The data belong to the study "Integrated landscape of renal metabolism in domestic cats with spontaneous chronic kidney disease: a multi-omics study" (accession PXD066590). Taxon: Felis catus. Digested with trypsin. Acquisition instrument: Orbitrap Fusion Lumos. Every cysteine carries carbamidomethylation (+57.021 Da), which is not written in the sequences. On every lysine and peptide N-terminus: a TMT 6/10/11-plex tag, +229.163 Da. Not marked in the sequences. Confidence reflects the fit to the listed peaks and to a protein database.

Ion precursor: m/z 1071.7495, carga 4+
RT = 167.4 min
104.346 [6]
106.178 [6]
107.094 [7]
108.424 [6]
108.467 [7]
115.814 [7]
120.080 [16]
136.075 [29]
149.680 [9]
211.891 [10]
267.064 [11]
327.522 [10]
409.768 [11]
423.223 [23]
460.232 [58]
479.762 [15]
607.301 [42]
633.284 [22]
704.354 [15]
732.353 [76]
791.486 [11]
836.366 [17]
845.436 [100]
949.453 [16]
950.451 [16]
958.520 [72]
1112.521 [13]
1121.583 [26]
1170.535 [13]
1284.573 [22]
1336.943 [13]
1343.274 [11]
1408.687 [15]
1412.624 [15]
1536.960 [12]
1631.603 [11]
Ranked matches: {"DCAGVILYSAECATQVALDGIQCFGAN[Deamidated]GYINDFPMGR": "uncertain"}
Precursor neutral mass: 4282.969 Da
Labelled peaks:
- 460.23: y4
- 607.30: y5
- 836.37: y7
- 949.45: y8
- 1112.52: y9
- 1284.57: y11
- 1412.62: y13
- 633.28: b4
- 732.35: b5
- 845.44: b6
- 958.52: b7
- 1121.58: b8
- 1408.69: b11
- 704.35: a5
- 120.08: immonium F
- 136.08: immonium Y
- 950.45: y8 13C